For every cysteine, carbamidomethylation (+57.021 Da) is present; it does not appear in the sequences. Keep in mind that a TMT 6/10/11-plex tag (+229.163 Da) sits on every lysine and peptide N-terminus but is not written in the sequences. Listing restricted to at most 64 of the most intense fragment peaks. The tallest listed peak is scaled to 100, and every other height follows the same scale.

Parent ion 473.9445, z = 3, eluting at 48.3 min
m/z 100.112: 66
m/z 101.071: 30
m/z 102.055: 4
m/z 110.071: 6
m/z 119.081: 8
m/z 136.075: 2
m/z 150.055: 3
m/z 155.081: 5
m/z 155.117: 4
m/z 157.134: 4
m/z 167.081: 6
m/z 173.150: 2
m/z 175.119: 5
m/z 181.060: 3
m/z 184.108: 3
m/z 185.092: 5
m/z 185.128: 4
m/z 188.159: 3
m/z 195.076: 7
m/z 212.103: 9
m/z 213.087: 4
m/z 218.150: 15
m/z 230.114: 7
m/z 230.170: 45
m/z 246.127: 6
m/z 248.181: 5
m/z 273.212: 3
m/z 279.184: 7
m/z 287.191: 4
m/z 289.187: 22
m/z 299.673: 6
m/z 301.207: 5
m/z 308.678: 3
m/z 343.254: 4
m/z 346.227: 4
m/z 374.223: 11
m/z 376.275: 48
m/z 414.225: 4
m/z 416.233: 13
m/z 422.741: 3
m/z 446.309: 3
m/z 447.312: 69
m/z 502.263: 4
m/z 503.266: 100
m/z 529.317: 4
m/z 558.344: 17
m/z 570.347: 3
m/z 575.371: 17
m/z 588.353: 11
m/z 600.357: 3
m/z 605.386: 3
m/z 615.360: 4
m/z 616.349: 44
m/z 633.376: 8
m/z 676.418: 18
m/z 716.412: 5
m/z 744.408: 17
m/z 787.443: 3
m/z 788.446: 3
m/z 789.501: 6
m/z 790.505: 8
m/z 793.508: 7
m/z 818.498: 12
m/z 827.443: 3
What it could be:
#1 GSELQTQAK (99%)
Elemental formula: C55[13C]8H108N14[15N]2O20
Precursor mass error: -1.3 ppm
Explained intensity: 61%
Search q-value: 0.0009
From protein: Apolipoprotein A-II (APOA2, P81644)
Precursor neutral mass: 1418.812 Da
Identified fragments:
| m/z | ion |
|---|---|
| 503.266 | b3 |
| 447.312 | y2 |
| 376.275 | y1 |
| 230.170 | intact tag |
| 616.349 | b4 |
| 101.071 | imm Q |
| 676.418 | y4 |
| 575.371 | y3 |
| 558.344 | y3-NH3 |
| 744.408 | b5 |
| 588.353 | a4 |
| 374.223 | b2 |
| 212.103 | internal-QT-H2O |
| 230.114 | internal-QT |
| 716.412 | a5 |
| 346.227 | a2 |
| 287.191 | b1 |
| 102.055 | imm E |
| 787.443 | y5-NH3 |
| 827.443 | b6-H2O |

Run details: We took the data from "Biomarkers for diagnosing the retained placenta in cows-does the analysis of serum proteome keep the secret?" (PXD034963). Sample origin: Bos taurus. Sample details: material: serum; time: 12-24 h after calving; mixed groups: retained placenta and physiologic puerperium samples plus pooled internal standard. Digestion was done with trypsin. Instrument | Q Exactive.